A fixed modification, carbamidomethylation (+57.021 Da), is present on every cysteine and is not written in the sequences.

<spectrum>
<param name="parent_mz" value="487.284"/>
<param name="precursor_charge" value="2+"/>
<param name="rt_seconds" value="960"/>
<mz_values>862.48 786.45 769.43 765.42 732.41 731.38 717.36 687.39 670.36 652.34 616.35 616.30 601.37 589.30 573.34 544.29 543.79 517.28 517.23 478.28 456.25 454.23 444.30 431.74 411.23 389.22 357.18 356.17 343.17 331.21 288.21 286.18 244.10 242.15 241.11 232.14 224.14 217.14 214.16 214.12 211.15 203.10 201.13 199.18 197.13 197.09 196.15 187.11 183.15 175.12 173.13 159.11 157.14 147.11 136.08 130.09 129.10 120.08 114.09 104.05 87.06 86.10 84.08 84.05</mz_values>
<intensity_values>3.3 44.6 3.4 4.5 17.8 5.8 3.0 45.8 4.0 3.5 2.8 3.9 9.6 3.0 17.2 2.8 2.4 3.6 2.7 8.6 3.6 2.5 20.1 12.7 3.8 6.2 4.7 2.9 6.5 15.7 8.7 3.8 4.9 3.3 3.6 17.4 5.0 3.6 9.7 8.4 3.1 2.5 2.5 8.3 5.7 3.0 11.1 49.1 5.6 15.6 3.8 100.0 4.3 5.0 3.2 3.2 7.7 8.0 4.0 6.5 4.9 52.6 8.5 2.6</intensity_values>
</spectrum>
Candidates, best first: {"QIMIVVDR": "likely, 70%"}
Observed mass: 972.553 Da
Fragment matches:
84.05	immonium Q-NH3
86.10	immonium L/I
104.05	immonium M
175.12	y1
214.16	a2
224.14	b2-H2O
242.15	b2
356.17	b3-NH3
389.22	y3
478.28	precursor-H2O++
601.37	y5
732.41	y6
Probable co-eluting peptide: SKDDAVIDVNDLR, 3+, precursor 487.26. Ions: y2 288.21, b5 517.23, y4 517.28, b6 616.30, y5 616.35, y6 731.38

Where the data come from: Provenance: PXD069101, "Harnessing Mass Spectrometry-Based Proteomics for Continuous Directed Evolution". The biological material was derived from Saccharomyces cerevisiae. Yeast OrthoRep populations carrying the Arabidopsis methionine synthases AtMS1 or AtMS2 were continuously evolved under rising selenomethionine in methionine-free medium. Label-free untargeted proteomics compared evolved with unevolved (starter) populations of each enzyme to assess target enzyme abundance and host methionine metabolic adaptation. The proteins underwent trypsin digestion. MS/MS fragmentation: HCD.